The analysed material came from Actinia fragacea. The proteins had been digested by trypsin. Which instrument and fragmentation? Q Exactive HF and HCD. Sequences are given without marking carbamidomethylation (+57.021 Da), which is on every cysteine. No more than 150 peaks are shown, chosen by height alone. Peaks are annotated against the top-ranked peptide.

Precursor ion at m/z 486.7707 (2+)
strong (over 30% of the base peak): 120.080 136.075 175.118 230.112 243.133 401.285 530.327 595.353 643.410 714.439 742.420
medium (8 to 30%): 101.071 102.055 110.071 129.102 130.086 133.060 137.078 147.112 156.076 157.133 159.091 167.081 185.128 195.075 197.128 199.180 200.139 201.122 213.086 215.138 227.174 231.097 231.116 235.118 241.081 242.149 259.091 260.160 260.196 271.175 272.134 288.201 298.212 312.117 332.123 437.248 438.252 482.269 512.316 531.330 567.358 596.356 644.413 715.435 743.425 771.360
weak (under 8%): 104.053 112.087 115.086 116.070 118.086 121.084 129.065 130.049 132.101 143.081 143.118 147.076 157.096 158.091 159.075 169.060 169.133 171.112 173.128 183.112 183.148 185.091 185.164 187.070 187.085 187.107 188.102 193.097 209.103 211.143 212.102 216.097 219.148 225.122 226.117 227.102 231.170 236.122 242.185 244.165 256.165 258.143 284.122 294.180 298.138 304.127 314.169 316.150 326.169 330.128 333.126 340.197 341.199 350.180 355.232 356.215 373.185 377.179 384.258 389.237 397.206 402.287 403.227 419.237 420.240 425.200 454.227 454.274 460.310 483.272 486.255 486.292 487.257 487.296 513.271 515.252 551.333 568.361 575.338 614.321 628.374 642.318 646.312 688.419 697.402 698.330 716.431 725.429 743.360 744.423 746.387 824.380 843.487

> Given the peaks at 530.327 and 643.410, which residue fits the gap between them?
Subtraction gives 113.083, which matches the residue mass of leucine or isoleucine (L/I) (113.084).

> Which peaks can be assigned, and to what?
y1 175.118
y2 288.201
y3 401.285
y4 530.327
y5 643.410
y7 843.487
b2 259.091
b3 330.128
y1-NH3 158.091
y2-NH3 271.175
y3-NH3 384.258
y4-H2O 512.316
b2-H2O 241.081
b3-H2O 312.117
b4-H2O 425.200
a1 102.055
a2 231.097
internal EAL 314.169
internal LEI 356.215
immonium R-NH3 112.087
y3 isotope 402.287
y4 isotope 531.330
y5 isotope 644.413

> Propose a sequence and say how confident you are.
EEALEILR (near certain, 99%)

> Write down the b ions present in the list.
b2 and b3.